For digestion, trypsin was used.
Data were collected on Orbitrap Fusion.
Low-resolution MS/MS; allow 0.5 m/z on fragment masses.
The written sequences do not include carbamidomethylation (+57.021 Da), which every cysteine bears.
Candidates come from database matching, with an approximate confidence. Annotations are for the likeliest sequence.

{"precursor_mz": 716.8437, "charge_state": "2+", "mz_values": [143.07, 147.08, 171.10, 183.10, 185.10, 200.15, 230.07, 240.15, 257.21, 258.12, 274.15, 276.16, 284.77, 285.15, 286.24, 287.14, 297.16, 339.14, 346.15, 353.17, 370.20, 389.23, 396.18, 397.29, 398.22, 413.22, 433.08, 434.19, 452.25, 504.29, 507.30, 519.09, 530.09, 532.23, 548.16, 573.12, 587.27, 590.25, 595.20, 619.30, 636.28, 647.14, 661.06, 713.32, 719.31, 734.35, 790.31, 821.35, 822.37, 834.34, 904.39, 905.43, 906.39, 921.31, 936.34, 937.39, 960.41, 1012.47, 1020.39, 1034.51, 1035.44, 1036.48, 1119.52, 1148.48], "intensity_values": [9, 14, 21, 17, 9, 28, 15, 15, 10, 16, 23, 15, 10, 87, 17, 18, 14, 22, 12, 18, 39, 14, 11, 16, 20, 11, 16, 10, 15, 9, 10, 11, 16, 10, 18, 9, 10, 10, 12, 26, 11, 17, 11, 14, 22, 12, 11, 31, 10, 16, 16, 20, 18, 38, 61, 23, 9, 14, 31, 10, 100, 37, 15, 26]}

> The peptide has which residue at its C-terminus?
Lysine, written K.

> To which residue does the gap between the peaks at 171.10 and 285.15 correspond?
The distance between the peaks is 114.05, which fits the residue mass of asparagine (N), 114.04.

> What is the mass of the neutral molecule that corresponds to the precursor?
Using (m/z − 1.00728) × 2, the mass is 1431.673 Da.

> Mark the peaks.
y1 +K 147.08; y2 +E 276.16; y3 +I 389.23; y4 +D 504.29; y5 +D 619.30; y6 +D 734.35; y7 +S 821.35; y8 +D 936.34; y9 +V 1035.44; y10 +I 1148.48; b2 +LG 171.10; b3 +N 285.15; b4 +I 398.22; y2-H2O 258.12; a2 143.07; a3 257.21; a4 370.20; y7 M+1 822.37; y8 M+1 937.39; y9 M+1 1036.48

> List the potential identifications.
LGNIVDSDDDIEK
Probability correct: 99%
Other possibilities: n/a

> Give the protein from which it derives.
Type IV pilus assembly protein PilM (Tery_1605, Q115E0), residues 132 to 144.

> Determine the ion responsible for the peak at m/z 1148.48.
The peak at m/z 1148.48 comes from y10, that is, the last 10 residues (IVDSDDDIEK), charge 1+.

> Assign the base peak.
m/z 1035.44 is assigned as y9, that is, the last 9 residues (VDSDDDIEK), charge 1+.